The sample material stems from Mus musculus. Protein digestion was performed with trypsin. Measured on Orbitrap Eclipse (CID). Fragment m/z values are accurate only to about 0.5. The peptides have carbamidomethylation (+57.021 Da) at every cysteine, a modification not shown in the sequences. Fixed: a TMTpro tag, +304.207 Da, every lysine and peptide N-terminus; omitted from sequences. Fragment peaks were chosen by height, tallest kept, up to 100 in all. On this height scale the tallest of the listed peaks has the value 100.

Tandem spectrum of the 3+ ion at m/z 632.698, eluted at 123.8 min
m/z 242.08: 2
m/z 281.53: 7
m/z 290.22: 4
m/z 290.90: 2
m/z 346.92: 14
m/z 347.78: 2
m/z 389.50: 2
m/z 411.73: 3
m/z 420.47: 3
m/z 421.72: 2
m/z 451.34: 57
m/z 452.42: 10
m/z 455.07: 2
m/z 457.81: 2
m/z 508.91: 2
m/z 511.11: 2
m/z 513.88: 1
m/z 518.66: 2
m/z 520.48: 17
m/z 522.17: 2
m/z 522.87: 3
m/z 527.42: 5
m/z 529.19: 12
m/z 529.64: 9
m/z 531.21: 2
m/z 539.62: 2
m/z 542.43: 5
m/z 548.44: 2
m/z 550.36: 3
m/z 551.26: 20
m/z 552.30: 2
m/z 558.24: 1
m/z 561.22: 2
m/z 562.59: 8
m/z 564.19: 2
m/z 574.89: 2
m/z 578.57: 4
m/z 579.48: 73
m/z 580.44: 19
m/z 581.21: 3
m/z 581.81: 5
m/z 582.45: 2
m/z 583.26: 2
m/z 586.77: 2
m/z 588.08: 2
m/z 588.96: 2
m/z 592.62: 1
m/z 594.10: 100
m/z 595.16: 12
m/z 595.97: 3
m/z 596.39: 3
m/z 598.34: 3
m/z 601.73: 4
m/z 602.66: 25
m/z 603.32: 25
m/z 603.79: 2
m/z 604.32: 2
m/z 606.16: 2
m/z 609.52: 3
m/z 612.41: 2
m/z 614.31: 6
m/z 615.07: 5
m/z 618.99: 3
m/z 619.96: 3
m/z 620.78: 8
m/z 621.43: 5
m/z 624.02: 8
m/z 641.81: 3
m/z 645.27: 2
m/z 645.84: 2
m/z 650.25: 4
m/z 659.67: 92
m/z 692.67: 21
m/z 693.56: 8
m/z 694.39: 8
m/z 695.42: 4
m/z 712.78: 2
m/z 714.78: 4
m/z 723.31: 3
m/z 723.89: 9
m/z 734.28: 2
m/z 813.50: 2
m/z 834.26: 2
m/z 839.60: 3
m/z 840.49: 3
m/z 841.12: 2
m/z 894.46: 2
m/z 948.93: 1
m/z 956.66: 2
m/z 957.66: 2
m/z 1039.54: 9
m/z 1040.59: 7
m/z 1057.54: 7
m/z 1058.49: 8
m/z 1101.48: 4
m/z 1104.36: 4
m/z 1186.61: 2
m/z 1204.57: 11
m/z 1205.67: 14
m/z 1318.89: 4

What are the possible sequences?
FIEFDTFIQK
Estimated confidence: confident, 99%

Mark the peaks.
{"346.92": "y3^2+", "451.34": "y1", "520.48": "b6-H2O^2+", "529.19": "b6^2+", "579.48": "y2", "580.44": "y2 isotope", "594.10": "b7-H2O^2+", "659.67": "b8^2+", "692.67": "y3", "693.56": "y3 isotope", "839.60": "y4", "956.66": "b5", "1039.54": "b6-H2O", "1040.59": "b6-H2O isotope", "1057.54": "b6", "1204.57": "b7"}

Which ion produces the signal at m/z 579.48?
That peak, m/z 579.48, is y2: the last 2 residues (QK), charge 1+.

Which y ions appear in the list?
y1, y2, y3 and y4.